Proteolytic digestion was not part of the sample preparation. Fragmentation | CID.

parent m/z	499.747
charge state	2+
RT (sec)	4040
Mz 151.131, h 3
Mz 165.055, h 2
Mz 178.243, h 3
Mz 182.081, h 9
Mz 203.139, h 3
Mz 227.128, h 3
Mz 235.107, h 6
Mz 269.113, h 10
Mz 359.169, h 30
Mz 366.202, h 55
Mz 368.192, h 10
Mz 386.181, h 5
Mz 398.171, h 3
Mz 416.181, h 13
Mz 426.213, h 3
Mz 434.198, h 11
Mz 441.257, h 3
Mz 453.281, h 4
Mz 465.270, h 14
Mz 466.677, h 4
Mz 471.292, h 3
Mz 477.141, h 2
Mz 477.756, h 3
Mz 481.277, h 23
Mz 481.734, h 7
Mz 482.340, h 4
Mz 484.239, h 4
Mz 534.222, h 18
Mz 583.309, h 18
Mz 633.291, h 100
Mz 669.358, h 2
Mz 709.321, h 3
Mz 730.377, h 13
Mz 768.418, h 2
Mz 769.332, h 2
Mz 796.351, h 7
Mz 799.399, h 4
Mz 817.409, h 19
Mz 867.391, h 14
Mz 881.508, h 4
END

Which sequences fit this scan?
SPVEAVFSY [0.99]

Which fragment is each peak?
y1+ 182.081; y2+ 269.113; y3-H2O+ 398.171; y3+ 416.181; b5+ 484.239; b6+ 583.309; b7+ 730.377; b8-H2O+ 799.399; b8+ 817.409